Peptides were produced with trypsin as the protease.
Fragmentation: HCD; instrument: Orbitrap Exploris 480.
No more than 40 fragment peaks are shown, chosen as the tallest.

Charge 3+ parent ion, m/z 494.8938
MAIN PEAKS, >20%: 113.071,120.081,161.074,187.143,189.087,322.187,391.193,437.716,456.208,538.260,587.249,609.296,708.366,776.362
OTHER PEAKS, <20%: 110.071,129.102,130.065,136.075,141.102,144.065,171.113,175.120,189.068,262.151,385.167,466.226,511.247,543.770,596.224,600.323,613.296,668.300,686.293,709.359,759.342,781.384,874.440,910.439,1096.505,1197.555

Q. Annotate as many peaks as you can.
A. 120.081 is immonium F; 161.074 is a2; 171.113 is internal-VA; 175.120 is y1; 189.068 is b2; 262.151 is y2; 385.167 is internal-PTGE; 391.193 is y3; 456.208 is internal-PTGEA; 538.260 is y4; 587.249 is internal-PTGEAM; 609.296 is y5; 708.366 is y6; 910.439 is y8; 1096.505 is y10; 1197.555 is y11

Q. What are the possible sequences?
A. GMPTGEAMVAFESR
Confidence: firm

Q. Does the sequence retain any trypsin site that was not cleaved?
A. None.

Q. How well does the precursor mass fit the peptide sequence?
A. With a calculated m/z of 494.8954, the error comes to -3.2 ppm.